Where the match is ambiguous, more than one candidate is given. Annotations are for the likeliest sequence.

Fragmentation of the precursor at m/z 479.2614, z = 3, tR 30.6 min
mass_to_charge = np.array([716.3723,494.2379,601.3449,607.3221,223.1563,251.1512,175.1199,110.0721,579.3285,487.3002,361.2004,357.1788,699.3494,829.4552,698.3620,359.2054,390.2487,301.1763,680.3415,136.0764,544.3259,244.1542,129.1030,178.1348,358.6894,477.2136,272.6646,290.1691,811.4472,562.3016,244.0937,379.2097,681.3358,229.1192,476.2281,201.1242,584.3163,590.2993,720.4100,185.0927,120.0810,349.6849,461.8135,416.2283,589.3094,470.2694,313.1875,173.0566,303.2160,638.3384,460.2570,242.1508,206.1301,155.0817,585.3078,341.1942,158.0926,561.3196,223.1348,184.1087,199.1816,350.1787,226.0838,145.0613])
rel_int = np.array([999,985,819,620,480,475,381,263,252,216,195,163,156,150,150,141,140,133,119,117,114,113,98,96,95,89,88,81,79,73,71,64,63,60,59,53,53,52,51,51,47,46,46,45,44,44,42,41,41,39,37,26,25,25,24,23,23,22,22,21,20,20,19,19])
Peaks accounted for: 175.1199 y1 +R; 303.2160 y2 +K; 390.2487 y3 +S; 487.3002 y4 +P; 244.1542 y4 2+; 544.3259 y5 +G; 272.6646 y5 2+; 601.3449 y6 +G; 301.1763 y6 2+; 716.3723 y7 +N[+0.9840]; 358.6894 y7 2+; 829.4552 y8 +L; 251.1512 b2 +HI; 379.2097 b3 +Q; 494.2379 b4 +D; 607.3221 b5 +I; 720.4100 b6 +L; 158.0926 y1-NH3; 470.2694 y4-NH3; 584.3163 y6-NH3; 698.3620 y7-H2O; 699.3494 y7-NH3; 349.6849 y7-H2O 2+; 350.1787 y7-NH3 2+; 811.4472 y8-H2O; 361.2004 b3-H2O; 476.2281 b4-H2O; 477.2136 b4-NH3; 589.3094 b5-H2O; 590.2993 b5-NH3; 223.1563 a2; 579.3285 a5; 145.0613 internal N[+0.9840]G-CO; 155.0817 internal GP; 173.0566 internal N[+0.9840]G; 185.0927 internal PS; 201.1242 internal DI-CO; 229.1192 internal DI; 242.1508 internal IQ; 244.0937 internal QD; 313.1875 internal PSK; 357.1788 internal IQD; 110.0721 imm(H)
Top hit: HIQDILN[+0.9840]GGPSKR, probability 0.99
Modified residues: deamidation on N7; Formula: C61H102N20O20; Error: +3.1 ppm; Backbone bonds with an ion: 11 of 12; Protein match: Uridine-cytidine kinase 2 (UCK2, Q9BZX2); Residues: 224-236; Taxon: Homo sapiens; Neutral mass: 1434.762 Da; Order not fixed by the main ion series: H1-I2

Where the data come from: Sample from Homo sapiens. Precursor fragmentation: HCD.